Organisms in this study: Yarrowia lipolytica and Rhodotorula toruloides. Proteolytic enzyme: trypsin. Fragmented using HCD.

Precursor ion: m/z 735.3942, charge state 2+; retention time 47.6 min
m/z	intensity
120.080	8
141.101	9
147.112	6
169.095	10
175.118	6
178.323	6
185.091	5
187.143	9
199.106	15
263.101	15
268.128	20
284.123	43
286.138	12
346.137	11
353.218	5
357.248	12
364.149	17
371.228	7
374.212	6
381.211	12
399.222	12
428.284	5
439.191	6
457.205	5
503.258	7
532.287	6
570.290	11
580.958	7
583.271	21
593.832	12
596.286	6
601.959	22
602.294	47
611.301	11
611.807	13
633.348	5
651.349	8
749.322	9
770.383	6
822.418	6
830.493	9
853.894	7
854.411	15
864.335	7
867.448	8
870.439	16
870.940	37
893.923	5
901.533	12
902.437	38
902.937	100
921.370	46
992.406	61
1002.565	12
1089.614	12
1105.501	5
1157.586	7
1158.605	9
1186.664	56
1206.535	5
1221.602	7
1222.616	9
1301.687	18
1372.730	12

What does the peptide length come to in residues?
A total of 15 residues.

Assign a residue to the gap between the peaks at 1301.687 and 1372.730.
gap=71.043; residue=alanine (A); residue mass=71.037

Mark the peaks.
147.112 y1+; 357.248 y3+; 428.284 y4+; 830.493 y8+; 901.533 y9+; 1002.565 y10+; 1089.614 y11+; 1186.664 y12+; 593.832 y12++; 1301.687 y13+; 651.349 y13++; 1372.730 y14+; 169.095 b2+; 284.123 b3+; 141.101 a2+; 268.128 int(PST-H2O); 286.138 int(PST)

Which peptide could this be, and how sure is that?
PADPSTASTLTAPIK
Certainty: almost certain, 99%

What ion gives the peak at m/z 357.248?
The m/z 357.248 peak is y3+, meaning the last 3 residues (PIK), charge 1+.

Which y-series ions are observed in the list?
y1, y3, y4, y8, y9, y10, y11, y12, y13 and y14.